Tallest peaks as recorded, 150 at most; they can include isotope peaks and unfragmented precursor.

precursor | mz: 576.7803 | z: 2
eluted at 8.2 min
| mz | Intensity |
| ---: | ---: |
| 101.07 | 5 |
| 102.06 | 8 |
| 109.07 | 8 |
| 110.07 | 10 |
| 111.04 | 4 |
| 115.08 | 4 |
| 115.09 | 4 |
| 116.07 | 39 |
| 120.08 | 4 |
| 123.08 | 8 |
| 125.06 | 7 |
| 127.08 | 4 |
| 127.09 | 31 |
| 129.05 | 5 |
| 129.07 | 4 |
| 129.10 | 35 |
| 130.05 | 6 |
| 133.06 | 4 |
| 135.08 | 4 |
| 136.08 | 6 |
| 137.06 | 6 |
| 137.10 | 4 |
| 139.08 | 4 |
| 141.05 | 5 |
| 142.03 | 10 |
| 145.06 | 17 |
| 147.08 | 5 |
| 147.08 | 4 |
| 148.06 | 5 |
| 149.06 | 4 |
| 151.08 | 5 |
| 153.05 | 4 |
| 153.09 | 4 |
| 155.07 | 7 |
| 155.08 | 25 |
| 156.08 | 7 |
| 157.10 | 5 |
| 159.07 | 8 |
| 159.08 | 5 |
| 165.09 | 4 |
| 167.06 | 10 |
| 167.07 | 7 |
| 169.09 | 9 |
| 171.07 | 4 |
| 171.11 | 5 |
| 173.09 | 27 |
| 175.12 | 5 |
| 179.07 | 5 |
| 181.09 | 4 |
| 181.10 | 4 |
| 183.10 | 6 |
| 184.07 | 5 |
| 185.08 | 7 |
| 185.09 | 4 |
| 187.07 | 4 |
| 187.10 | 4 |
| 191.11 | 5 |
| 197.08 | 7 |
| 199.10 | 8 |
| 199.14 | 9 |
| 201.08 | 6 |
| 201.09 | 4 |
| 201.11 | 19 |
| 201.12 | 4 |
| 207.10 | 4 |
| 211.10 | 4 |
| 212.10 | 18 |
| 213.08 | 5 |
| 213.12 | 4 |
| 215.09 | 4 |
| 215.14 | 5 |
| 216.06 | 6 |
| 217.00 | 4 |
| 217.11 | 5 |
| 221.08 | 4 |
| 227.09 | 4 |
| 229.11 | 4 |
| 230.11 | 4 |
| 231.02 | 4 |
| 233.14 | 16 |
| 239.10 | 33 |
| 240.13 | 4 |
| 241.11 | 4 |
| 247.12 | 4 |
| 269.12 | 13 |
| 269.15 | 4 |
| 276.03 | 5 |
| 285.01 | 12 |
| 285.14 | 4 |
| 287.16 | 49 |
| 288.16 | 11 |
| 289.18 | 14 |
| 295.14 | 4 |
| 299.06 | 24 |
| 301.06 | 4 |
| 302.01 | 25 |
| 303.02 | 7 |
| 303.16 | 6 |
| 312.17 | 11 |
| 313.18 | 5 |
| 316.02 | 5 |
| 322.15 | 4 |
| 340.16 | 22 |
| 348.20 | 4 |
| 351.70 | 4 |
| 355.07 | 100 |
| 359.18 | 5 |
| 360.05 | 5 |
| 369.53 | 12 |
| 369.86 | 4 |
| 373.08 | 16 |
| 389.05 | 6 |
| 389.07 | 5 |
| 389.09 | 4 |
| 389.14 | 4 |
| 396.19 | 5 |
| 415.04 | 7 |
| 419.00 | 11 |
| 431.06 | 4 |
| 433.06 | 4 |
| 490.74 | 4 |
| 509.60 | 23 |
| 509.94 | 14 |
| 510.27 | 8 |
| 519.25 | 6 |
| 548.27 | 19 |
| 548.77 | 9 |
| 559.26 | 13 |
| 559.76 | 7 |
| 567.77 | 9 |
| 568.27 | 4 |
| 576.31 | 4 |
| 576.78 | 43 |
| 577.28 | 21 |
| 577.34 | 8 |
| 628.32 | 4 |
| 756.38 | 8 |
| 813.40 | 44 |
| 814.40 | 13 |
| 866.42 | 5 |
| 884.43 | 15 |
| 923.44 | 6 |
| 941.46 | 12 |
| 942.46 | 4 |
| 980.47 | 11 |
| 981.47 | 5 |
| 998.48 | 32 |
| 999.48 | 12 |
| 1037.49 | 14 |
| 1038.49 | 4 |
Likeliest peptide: GPGGAGGARGGAGGGP (99%)
Formula: C45H73N19O17
Calculated mass: 1151.5432 Da
Error: +2.5 ppm
Share of listed intensity explained: 34%
Bond coverage: 11 of 15
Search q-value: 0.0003
From protein: Neurogranin (Nrgn, P60761)
Position in protein: 60-75
Species: Mus musculus
Measured neutral mass: 1151.546 Da
Order not fixed by the main ion series: G7-A8, R9-A12
Annotated peaks: 116.07 y1, 127.09 a2, 155.08 b2, 173.09 y2, 212.10 b3, 230.11 y3, 269.12 b4, 312.17 a5, 322.15 b5-H2O, 340.16 b5, 490.74 b14²⁺, 519.25 b15²⁺, 548.27 y15²⁺, 548.77 y15²⁺ iso1, 567.77 prec-H2O²⁺, 568.27 prec-H2O²⁺ iso1, 576.78 prec²⁺, 577.28 prec²⁺ iso1, 628.32 y8, 756.38 y10, 813.40 y11, 814.40 y11 iso1, 866.42 b12, 884.43 y12, 923.44 b13, 941.46 y13, 942.46 y13 iso1, 980.47 b14, 981.47 b14 iso1, 998.48 y14, 999.48 y14 iso1, 1037.49 b15, 1038.49 b15 iso1

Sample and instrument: Biological source: Mus musculus. Sample details: material: brain; strain: C57BL/KS; genotype: Lepr db/+; health: lean control; time: age 15 weeks. The analysis was done without digesting the sample with a protease. Tandem mass spectra were obtained by HCD.